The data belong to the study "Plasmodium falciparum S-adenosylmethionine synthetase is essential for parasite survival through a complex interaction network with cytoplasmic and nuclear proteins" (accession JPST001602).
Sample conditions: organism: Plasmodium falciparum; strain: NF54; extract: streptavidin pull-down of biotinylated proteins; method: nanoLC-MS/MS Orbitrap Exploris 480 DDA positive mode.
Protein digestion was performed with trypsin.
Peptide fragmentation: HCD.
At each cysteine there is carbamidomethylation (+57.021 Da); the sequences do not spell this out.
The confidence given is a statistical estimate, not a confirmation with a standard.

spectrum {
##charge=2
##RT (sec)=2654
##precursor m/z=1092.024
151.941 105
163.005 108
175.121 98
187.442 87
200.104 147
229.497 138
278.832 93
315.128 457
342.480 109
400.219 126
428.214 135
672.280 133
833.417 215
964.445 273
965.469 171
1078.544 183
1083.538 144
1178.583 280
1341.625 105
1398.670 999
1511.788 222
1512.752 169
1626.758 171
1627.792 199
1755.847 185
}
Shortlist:
* AQDIEDIGYTIMSELNSQR 99%
PTMs: none | Molecular formula: C91H147N25O35S | Calculated monoisotopic mass: 2182.0212 Da | Matched intensity: 66% | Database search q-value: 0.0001
Fragment annotation: 175.12 y1, 200.10 b2, 315.13 b3, 400.22 a4, 428.21 b4, 672.28 b6, 833.42 y7, 964.45 y8, 1178.58 y10, 1341.63 y11, 1398.67 y12, 1626.76 y14, 1755.85 y15